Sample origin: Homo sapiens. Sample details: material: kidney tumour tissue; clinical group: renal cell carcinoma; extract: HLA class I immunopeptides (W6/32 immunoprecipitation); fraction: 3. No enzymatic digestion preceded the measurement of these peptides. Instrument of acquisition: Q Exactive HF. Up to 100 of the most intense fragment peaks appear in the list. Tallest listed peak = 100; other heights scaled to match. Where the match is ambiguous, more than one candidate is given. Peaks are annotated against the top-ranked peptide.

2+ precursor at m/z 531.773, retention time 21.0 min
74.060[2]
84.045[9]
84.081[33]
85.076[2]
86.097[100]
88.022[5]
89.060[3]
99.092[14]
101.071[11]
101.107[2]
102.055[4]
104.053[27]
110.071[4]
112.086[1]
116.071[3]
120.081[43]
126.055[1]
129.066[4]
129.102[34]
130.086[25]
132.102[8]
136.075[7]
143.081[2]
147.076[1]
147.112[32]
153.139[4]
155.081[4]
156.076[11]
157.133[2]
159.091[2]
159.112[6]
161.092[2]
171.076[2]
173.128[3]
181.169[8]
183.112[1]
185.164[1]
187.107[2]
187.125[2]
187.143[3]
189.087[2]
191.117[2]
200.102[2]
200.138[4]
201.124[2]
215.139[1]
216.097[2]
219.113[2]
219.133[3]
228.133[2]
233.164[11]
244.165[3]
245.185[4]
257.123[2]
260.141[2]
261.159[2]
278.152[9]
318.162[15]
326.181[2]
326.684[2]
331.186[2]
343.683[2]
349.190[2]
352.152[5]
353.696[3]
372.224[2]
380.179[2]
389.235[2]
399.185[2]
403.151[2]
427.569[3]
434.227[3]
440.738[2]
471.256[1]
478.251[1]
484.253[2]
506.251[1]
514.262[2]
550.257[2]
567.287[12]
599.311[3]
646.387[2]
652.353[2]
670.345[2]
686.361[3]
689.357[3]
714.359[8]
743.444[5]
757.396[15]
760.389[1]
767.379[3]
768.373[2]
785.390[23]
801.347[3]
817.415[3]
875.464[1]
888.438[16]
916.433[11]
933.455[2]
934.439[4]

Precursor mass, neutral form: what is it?
First m/z − 1.00728, then × 2: 1061.531 Da.

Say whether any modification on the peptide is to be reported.
Yes, it bears cyclisation to pyroglutamate on the N-terminus.

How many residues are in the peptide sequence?
Peptide length = 9 residues.

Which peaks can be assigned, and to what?
a1+ 84.05
imm K-NH3 84.08
imm L/I 86.10
imm Q 101.07
imm K 101.11
imm M 104.05
imm R-NH3 112.09
imm F 120.08
y1-H2O+ 129.10
y1-NH3+ 130.09
y1+ 147.11
a2+ 155.08
int. FA-CO 191.12
int. FA 219.11
y2-H2O+ 260.14
y2+ 278.15
y5++ 326.68
y3+ 349.19
y7++ 440.74
y4-H2O+ 478.25
int. RFAM 506.25
b5-NH3+ 550.26
b5+ 567.29
y5+ 652.35
a6+ 686.36
b6+ 714.36
a7+ 757.40
y6+ 767.38
b7-NH3+ 768.37
b7+ 785.39
a8+ 888.44
b8+ 916.43

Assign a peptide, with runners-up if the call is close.
- [Gln->pyro-Glu]-QALDRFAMK (prob. 0.99)

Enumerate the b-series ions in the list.
b5, b6, b7 and b8.

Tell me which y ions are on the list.
y1, y2, y3, y5, y6 and y7.

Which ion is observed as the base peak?
m/z 86.097 is due to imm L/I, that is, the immonium ion of leucine or isoleucine.

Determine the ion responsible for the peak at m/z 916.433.
m/z 916.433, ion b8+, the first 8 residues (QALDRFAM), charge 1+.